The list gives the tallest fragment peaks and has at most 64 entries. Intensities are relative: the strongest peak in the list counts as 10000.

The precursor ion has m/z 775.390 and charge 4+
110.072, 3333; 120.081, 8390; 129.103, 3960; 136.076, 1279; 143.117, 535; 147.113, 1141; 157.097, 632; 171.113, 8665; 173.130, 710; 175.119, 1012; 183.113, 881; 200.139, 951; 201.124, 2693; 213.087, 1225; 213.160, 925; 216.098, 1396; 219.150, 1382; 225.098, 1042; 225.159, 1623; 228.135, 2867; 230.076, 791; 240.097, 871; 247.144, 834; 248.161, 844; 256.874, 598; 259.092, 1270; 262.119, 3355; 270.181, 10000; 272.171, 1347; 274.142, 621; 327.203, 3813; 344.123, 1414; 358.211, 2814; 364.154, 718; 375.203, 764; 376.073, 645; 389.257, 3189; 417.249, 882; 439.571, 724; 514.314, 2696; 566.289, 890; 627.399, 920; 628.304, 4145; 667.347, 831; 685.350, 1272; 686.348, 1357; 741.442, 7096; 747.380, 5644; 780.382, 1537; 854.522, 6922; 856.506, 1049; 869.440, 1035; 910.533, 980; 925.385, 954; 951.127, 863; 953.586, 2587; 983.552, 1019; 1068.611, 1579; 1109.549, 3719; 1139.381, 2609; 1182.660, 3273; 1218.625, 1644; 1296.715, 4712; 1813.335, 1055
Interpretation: IGVFNTSGGSHSGQNSGTLNGGDVINLRPNK as its M+1 isotope
Assignment confidence: 70%
Close rivals: IGVFN[Deamidated]TSGGSHSGQNSGTLNGGDVINLRPNK (prob. 5%); IGVFNTSGGSHSGQN[Deamidated]SGTLNGGDVINLRPNK (prob. 5%); IGVFNTSGGSHSGQ[Deamidated]NSGTLNGGDVINLRPNK (prob. 5%)
From protein: Ras-related protein Rab-23 (RAB23, Q9ULC3) | Taxon: Homo sapiens | Observed mass: 3097.531 Da (M+1 peak)
Annotated peaks (first sequence): imm. H (110.072), imm. F (120.081), y1-H2O (129.103), a2 (143.117), y1 (147.113), int GV (157.097), b2 (171.113), int LN-CO (200.139), int VI (213.160), int NT (216.098), int VF-CO (219.150), int SH (225.098), int LN (228.135), int GGD (230.076), int VF (247.144), int FN (262.119), b3 (270.181), int VIN (327.203), int NGGD (344.123), y3 (358.211), a4 (389.257), b4 (417.249), y4 (514.314), y5 (627.399), y6 (741.442), y7 (854.522), y8 (953.586), y9 (1068.611), y11 (1182.660), y12 (1296.715)

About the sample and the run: The sample material stems from Homo sapiens. Sample conditions: strain: HEK293T; material: cells; method: Q Exactive, data-dependent MS/MS. The digesting enzyme was trypsin. Precursor fragmentation: HCD.